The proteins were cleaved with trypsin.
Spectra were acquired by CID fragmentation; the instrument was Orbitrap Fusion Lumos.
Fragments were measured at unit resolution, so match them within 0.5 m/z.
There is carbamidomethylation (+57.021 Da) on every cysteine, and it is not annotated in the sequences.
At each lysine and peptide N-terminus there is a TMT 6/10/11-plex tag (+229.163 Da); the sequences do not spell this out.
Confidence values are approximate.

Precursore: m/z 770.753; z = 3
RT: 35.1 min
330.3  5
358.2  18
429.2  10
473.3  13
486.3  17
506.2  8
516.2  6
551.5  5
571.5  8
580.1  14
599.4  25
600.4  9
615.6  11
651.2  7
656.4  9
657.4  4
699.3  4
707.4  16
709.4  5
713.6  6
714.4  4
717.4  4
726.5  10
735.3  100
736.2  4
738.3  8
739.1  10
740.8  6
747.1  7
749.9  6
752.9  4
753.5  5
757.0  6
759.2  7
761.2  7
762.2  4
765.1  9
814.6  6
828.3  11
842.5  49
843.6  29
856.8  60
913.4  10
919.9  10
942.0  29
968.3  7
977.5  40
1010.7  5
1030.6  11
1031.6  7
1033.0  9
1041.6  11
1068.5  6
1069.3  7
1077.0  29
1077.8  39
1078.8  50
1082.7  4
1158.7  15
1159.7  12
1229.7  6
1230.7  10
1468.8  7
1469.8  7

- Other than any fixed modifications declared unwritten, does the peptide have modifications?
  No, none to report.

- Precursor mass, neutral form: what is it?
  Taking the proton mass 1.00728 off the m/z and then multiplying by 3 gives 2309.237 Da.

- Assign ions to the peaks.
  {"y2": 473.3, "y4": 726.5, "y7": 1030.6, "y8^2": 551.5, "y9": 1158.7, "y9^2": 580.1, "y10": 1229.7, "y10^2": 615.6, "y11^2": 651.2, "y13": 1468.8, "y13^2": 735.3, "y15^2": 828.3, "y16^2": 856.8, "y17^2": 913.4, "y18^2": 942.0, "b1": 358.2, "b2": 429.2, "b3": 486.3, "b4": 599.4, "b5": 656.4, "b6": 713.6, "b7": 842.5, "b9": 1010.7, "b18^2": 919.9, "y4-NH3": 709.4, "a1": 330.3, "prec-H2O^3": 765.1, "b4 M+1": 600.4, "b5 M+1": 657.4, "b7 M+1": 843.6, "y7 M+1": 1031.6, "y9 M+1": 1159.7}

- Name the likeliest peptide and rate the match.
  QAGIGGEPAAAGAGCSPRPK (confidence 99%)